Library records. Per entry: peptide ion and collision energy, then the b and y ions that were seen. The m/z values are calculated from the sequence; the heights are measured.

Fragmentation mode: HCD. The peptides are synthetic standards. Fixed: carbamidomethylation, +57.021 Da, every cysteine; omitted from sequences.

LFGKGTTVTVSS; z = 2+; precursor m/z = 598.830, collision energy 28
	productMz: 106.050, abundance: 75, label: y(1)
	productMz: 193.082, abundance: 999, label: y(2)
	productMz: 261.160, abundance: 203, label: b(2)
	productMz: 292.150, abundance: 80, label: y(3)
	productMz: 318.181, abundance: 20, label: b(3)
	productMz: 353.200, abundance: 9, label: b(7)++
	productMz: 393.198, abundance: 55, label: y(4)
	productMz: 402.734, abundance: 39, label: b(8)++
	productMz: 440.243, abundance: 8, label: y(9)++
	productMz: 446.276, abundance: 36, label: b(4)
	productMz: 453.258, abundance: 217, label: b(9)++
	productMz: 492.266, abundance: 14, label: y(5)
	productMz: 502.792, abundance: 40, label: b(10)++
	productMz: 503.298, abundance: 200, label: b(5)
	productMz: 542.288, abundance: 8, label: y(11)++
	productMz: 546.308, abundance: 100, label: b(11)++
	productMz: 604.345, abundance: 76, label: b(6)
	productMz: 705.393, abundance: 93, label: b(7)
	productMz: 804.461, abundance: 308, label: b(8)
	productMz: 879.478, abundance: 10, label: y(9)
	productMz: 905.509, abundance: 500, label: b(9)
	productMz: 936.500, abundance: 157, label: y(10)
	productMz: 1004.578, abundance: 229, label: b(10)
	productMz: 1083.568, abundance: 31, label: y(11)
	productMz: 1091.609, abundance: 10, label: b(11)

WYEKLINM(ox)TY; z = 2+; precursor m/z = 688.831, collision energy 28
	productMz: 182.081, abundance: 536, label: y(1)
	productMz: 283.129, abundance: 863, label: y(2)
	productMz: 350.150, abundance: 549, label: b(2)
	productMz: 430.164, abundance: 206, label: y(3)
	productMz: 474.253, abundance: 85, label: b(7)++
	productMz: 479.193, abundance: 271, label: b(3)
	productMz: 544.207, abundance: 514, label: y(4)
	productMz: 547.771, abundance: 265, label: b(8)++
	productMz: 598.294, abundance: 67, label: b(9)++
	productMz: 607.287, abundance: 177, label: b(4)
	productMz: 720.372, abundance: 490, label: b(5)
	productMz: 770.375, abundance: 78, label: y(6)
	productMz: 833.456, abundance: 732, label: b(6)
	productMz: 898.470, abundance: 254, label: y(7)
	productMz: 947.499, abundance: 298, label: b(7)
	productMz: 1027.513, abundance: 999, label: y(8)
	productMz: 1094.534, abundance: 293, label: b(8)
	productMz: 1190.576, abundance: 484, label: y(9)
	productMz: 1195.582, abundance: 119, label: b(9)

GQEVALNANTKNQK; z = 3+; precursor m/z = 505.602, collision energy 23
	productMz: 147.113, abundance: 8, label: y(1)
	productMz: 186.087, abundance: 345, label: b(2)
	productMz: 275.171, abundance: 4, label: y(2)
	productMz: 315.130, abundance: 123, label: b(3)
	productMz: 366.704, abundance: 3, label: y(6)++
	productMz: 389.214, abundance: 10, label: y(3)
	productMz: 402.222, abundance: 9, label: y(7)++
	productMz: 414.198, abundance: 32, label: b(4)
	productMz: 459.244, abundance: 60, label: y(8)++
	productMz: 485.235, abundance: 12, label: b(5)
	productMz: 515.786, abundance: 132, label: y(9)++
	productMz: 517.309, abundance: 4, label: y(4)
	productMz: 551.304, abundance: 432, label: y(10)++
	productMz: 598.320, abundance: 5, label: b(6)
	productMz: 600.838, abundance: 433, label: y(11)++
	productMz: 618.357, abundance: 4, label: y(5)
	productMz: 665.360, abundance: 999, label: y(12)++
	productMz: 712.362, abundance: 2, label: b(7)
	productMz: 732.400, abundance: 7, label: y(6)
	productMz: 803.437, abundance: 7, label: y(7)
	productMz: 917.480, abundance: 12, label: y(8)
	productMz: 1030.564, abundance: 4, label: y(9)
	productMz: 1101.601, abundance: 3, label: y(10)

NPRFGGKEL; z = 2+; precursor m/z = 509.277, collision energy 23
	productMz: 132.102, abundance: 46, label: y(1)
	productMz: 261.145, abundance: 94, label: y(2)
	productMz: 368.204, abundance: 52, label: b(3)
	productMz: 379.209, abundance: 143, label: b(7)++
	productMz: 389.239, abundance: 18, label: y(3)
	productMz: 403.730, abundance: 42, label: y(7)++
	productMz: 443.730, abundance: 999, label: b(8)++
	productMz: 452.256, abundance: 143, label: y(8)++
	productMz: 503.282, abundance: 18, label: y(5)
	productMz: 515.273, abundance: 19, label: b(4)
	productMz: 572.294, abundance: 24, label: b(5)
	productMz: 629.315, abundance: 51, label: b(6)
	productMz: 650.351, abundance: 35, label: y(6)
	productMz: 757.410, abundance: 394, label: b(7)

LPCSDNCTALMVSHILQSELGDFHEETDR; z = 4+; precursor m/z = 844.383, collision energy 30
	productMz: 175.119, abundance: 446, label: y(1)
	productMz: 211.144, abundance: 354, label: b(2)
	productMz: 371.175, abundance: 319, label: b(3)
	productMz: 391.194, abundance: 177, label: y(3)
	productMz: 393.672, abundance: 447, label: y(6)++
	productMz: 458.207, abundance: 77, label: b(4)
	productMz: 467.207, abundance: 803, label: y(7)++
	productMz: 520.236, abundance: 340, label: y(4)
	productMz: 524.720, abundance: 89, label: y(8)++
	productMz: 553.231, abundance: 309, label: y(9)++
	productMz: 573.234, abundance: 70, label: b(5)
	productMz: 609.773, abundance: 343, label: y(10)++
	productMz: 642.638, abundance: 311, label: y(16)+++
	productMz: 649.279, abundance: 663, label: y(5)
	productMz: 671.648, abundance: 187, label: y(17)+++
	productMz: 687.277, abundance: 69, label: b(6)
	productMz: 717.810, abundance: 399, label: y(12)++
	productMz: 748.351, abundance: 96, label: y(19)+++
	productMz: 781.840, abundance: 201, label: y(13)++
	productMz: 786.046, abundance: 91, label: y(20)+++
	productMz: 786.338, abundance: 553, label: y(6)
	productMz: 793.842, abundance: 470, label: b(14)++
	productMz: 809.725, abundance: 80, label: y(21)+++
	productMz: 838.382, abundance: 999, label: y(14)++
	productMz: 843.408, abundance: 176, label: y(22)+++
	productMz: 850.384, abundance: 500, label: b(15)++
	productMz: 894.924, abundance: 573, label: y(15)++
	productMz: 906.926, abundance: 239, label: b(16)++
	productMz: 909.417, abundance: 61, label: b(24)+++
	productMz: 933.406, abundance: 395, label: y(7)
	productMz: 934.766, abundance: 121, label: y(24)+++
	productMz: 963.453, abundance: 491, label: y(16)++
	productMz: 1002.119, abundance: 381, label: y(26)+++
	productMz: 1006.969, abundance: 659, label: y(17)++
	productMz: 1014.471, abundance: 75, label: b(18)++
	productMz: 1019.392, abundance: 420, label: b(9)
	productMz: 1048.433, abundance: 165, label: y(8)
	productMz: 1055.462, abundance: 364, label: y(27)+++
	productMz: 1056.503, abundance: 561, label: y(18)++
	productMz: 1078.992, abundance: 148, label: b(19)++
	productMz: 1087.813, abundance: 93, label: y(28)+++
	productMz: 1105.454, abundance: 728, label: y(9)
	productMz: 1122.024, abundance: 316, label: y(19)++
	productMz: 1132.476, abundance: 373, label: b(10)
	productMz: 1178.566, abundance: 295, label: y(20)++
	productMz: 1214.084, abundance: 86, label: y(21)++
	productMz: 1218.539, abundance: 324, label: y(10)
	productMz: 1221.559, abundance: 167, label: b(22)++
	productMz: 1264.608, abundance: 182, label: y(22)++
	productMz: 1347.581, abundance: 72, label: y(11)
	productMz: 1434.613, abundance: 183, label: y(12)
	productMz: 1562.672, abundance: 76, label: y(13)
	productMz: 1675.756, abundance: 75, label: y(14)

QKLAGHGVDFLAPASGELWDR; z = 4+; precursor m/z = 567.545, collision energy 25
	productMz: 175.119, abundance: 85, label: y(1)
	productMz: 290.146, abundance: 52, label: y(2)
	productMz: 413.228, abundance: 40, label: b(12)+++
	productMz: 431.706, abundance: 41, label: y(7)++
	productMz: 453.743, abundance: 21, label: b(9)++
	productMz: 469.258, abundance: 22, label: b(14)+++
	productMz: 476.225, abundance: 324, label: y(3)
	productMz: 515.751, abundance: 670, label: y(9)++
	productMz: 527.277, abundance: 233, label: b(10)++
	productMz: 583.819, abundance: 296, label: b(11)++
	productMz: 589.309, abundance: 235, label: y(4)
	productMz: 619.338, abundance: 999, label: b(12)++
	productMz: 667.864, abundance: 39, label: b(13)++
	productMz: 681.346, abundance: 59, label: y(12)++
	productMz: 703.383, abundance: 88, label: b(14)++
	productMz: 718.352, abundance: 93, label: y(5)
	productMz: 746.899, abundance: 42, label: b(15)++
	productMz: 775.373, abundance: 145, label: y(6)
	productMz: 839.931, abundance: 85, label: b(17)++
	productMz: 862.405, abundance: 226, label: y(7)
	productMz: 933.442, abundance: 113, label: y(8)
	productMz: 1030.495, abundance: 87, label: y(9)

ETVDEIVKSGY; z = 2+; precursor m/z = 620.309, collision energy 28
	productMz: 182.081, abundance: 737, label: y(1)
	productMz: 231.098, abundance: 243, label: b(2)
	productMz: 239.103, abundance: 174, label: y(2)
	productMz: 326.135, abundance: 205, label: y(3)
	productMz: 330.166, abundance: 87, label: b(3)
	productMz: 445.193, abundance: 87, label: b(4)
	productMz: 454.230, abundance: 912, label: y(4)
	productMz: 553.298, abundance: 974, label: y(5)
	productMz: 574.235, abundance: 92, label: b(5)
	productMz: 666.382, abundance: 711, label: y(6)
	productMz: 687.320, abundance: 73, label: b(6)
	productMz: 786.388, abundance: 50, label: b(7)
	productMz: 795.425, abundance: 504, label: y(7)
	productMz: 910.452, abundance: 999, label: y(8)
	productMz: 1009.520, abundance: 422, label: y(9)

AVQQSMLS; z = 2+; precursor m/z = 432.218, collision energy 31
	productMz: 106.050, abundance: 755, label: y(1)
	productMz: 171.113, abundance: 215, label: b(2)
	productMz: 219.134, abundance: 341, label: y(2)
	productMz: 299.171, abundance: 247, label: b(3)
	productMz: 427.230, abundance: 143, label: b(4)
	productMz: 514.262, abundance: 387, label: b(5)
	productMz: 565.265, abundance: 999, label: y(5)
	productMz: 645.302, abundance: 66, label: b(6)

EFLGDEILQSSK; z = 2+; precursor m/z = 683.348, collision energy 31
	productMz: 147.113, abundance: 244, label: y(1)
	productMz: 234.145, abundance: 93, label: y(2)
	productMz: 277.118, abundance: 607, label: b(2)
	productMz: 321.177, abundance: 294, label: y(3)
	productMz: 390.202, abundance: 32, label: b(3)
	productMz: 449.235, abundance: 249, label: y(4)
	productMz: 545.293, abundance: 103, label: y(10)++
	productMz: 562.320, abundance: 431, label: y(5)
	productMz: 675.404, abundance: 254, label: y(6)
	productMz: 804.446, abundance: 241, label: y(7)
	productMz: 919.473, abundance: 261, label: y(8)
	productMz: 976.495, abundance: 999, label: y(9)
	productMz: 1089.579, abundance: 433, label: y(10)

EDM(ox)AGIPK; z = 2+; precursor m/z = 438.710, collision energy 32
	productMz: 147.113, abundance: 129, label: y(1)
	productMz: 244.166, abundance: 999, label: y(2)
	productMz: 245.077, abundance: 21, label: b(2)
	productMz: 316.675, abundance: 21, label: y(6)++
	productMz: 357.250, abundance: 44, label: y(3)
	productMz: 392.112, abundance: 17, label: b(3)
	productMz: 414.271, abundance: 121, label: y(4)
	productMz: 463.149, abundance: 3, label: b(4)
	productMz: 485.308, abundance: 146, label: y(5)
	productMz: 520.171, abundance: 18, label: b(5)
	productMz: 632.344, abundance: 37, label: y(6)
	productMz: 633.255, abundance: 3, label: b(6)
	productMz: 747.371, abundance: 18, label: y(7)

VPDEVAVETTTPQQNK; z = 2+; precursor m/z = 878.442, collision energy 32
	productMz: 147.113, abundance: 20, label: y(1)
	productMz: 197.128, abundance: 69, label: b(2)
	productMz: 261.156, abundance: 109, label: y(2)
	productMz: 312.155, abundance: 112, label: b(3)
	productMz: 389.214, abundance: 87, label: y(3)
	productMz: 441.198, abundance: 839, label: b(4)
	productMz: 517.273, abundance: 31, label: y(4)
	productMz: 540.266, abundance: 229, label: b(5)
	productMz: 611.304, abundance: 448, label: b(6)
	productMz: 614.326, abundance: 999, label: y(5)
	productMz: 710.372, abundance: 94, label: b(7)
	productMz: 715.373, abundance: 173, label: y(6)
	productMz: 816.421, abundance: 150, label: y(7)
	productMz: 828.907, abundance: 80, label: y(15)++
	productMz: 839.415, abundance: 60, label: b(8)
	productMz: 917.469, abundance: 286, label: y(8)
	productMz: 940.462, abundance: 17, label: b(9)
	productMz: 1046.511, abundance: 492, label: y(9)
	productMz: 1145.580, abundance: 338, label: y(10)
	productMz: 1216.617, abundance: 504, label: y(11)
	productMz: 1315.685, abundance: 126, label: y(12)
	productMz: 1559.755, abundance: 74, label: y(14)
	productMz: 1656.807, abundance: 8, label: y(15)

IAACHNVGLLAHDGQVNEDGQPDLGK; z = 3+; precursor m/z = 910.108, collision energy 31
	productMz: 147.113, abundance: 316, label: y(1)
	productMz: 185.128, abundance: 275, label: b(2)
	productMz: 204.134, abundance: 441, label: y(2)
	productMz: 256.166, abundance: 189, label: b(3)
	productMz: 317.218, abundance: 526, label: y(3)
	productMz: 529.298, abundance: 999, label: y(5)
	productMz: 553.255, abundance: 204, label: b(5)
	productMz: 667.298, abundance: 304, label: b(6)
	productMz: 686.843, abundance: 153, label: b(13)++
	productMz: 714.378, abundance: 365, label: y(7)
	productMz: 715.354, abundance: 218, label: b(14)++
	productMz: 766.366, abundance: 339, label: b(7)
	productMz: 779.383, abundance: 337, label: b(15)++
	productMz: 823.388, abundance: 299, label: b(8)
	productMz: 828.917, abundance: 281, label: b(16)++
	productMz: 829.405, abundance: 354, label: y(8)
	productMz: 936.472, abundance: 387, label: b(9)
	productMz: 981.979, abundance: 183, label: y(19)++
	productMz: 1036.484, abundance: 197, label: b(20)++
	productMz: 1072.491, abundance: 380, label: y(10)
	productMz: 1100.514, abundance: 395, label: b(21)++
	productMz: 1120.593, abundance: 317, label: b(11)
	productMz: 1356.639, abundance: 260, label: y(13)

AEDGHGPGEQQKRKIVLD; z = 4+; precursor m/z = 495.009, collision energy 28
	productMz: 134.045, abundance: 20, label: y(1)
	productMz: 201.087, abundance: 133, label: b(2)
	productMz: 247.129, abundance: 33, label: y(2)
	productMz: 255.601, abundance: 8, label: b(5)++
	productMz: 284.112, abundance: 7, label: b(6)++
	productMz: 316.114, abundance: 7, label: b(3)
	productMz: 470.940, abundance: 19, label: y(12)+++
	productMz: 489.947, abundance: 24, label: y(13)+++
	productMz: 510.194, abundance: 7, label: b(5)
	productMz: 535.634, abundance: 80, label: y(14)+++
	productMz: 554.641, abundance: 111, label: y(15)+++
	productMz: 564.348, abundance: 18, label: y(9)++
	productMz: 567.216, abundance: 5, label: b(6)
	productMz: 577.636, abundance: 21, label: b(16)+++
	productMz: 592.983, abundance: 999, label: y(16)+++
	productMz: 615.331, abundance: 28, label: b(17)+++
	productMz: 635.997, abundance: 445, label: y(17)+++
	productMz: 657.380, abundance: 20, label: y(11)++
	productMz: 705.907, abundance: 78, label: y(12)++
	productMz: 734.418, abundance: 138, label: y(13)++
	productMz: 816.416, abundance: 3, label: b(15)++
	productMz: 831.458, abundance: 6, label: y(15)++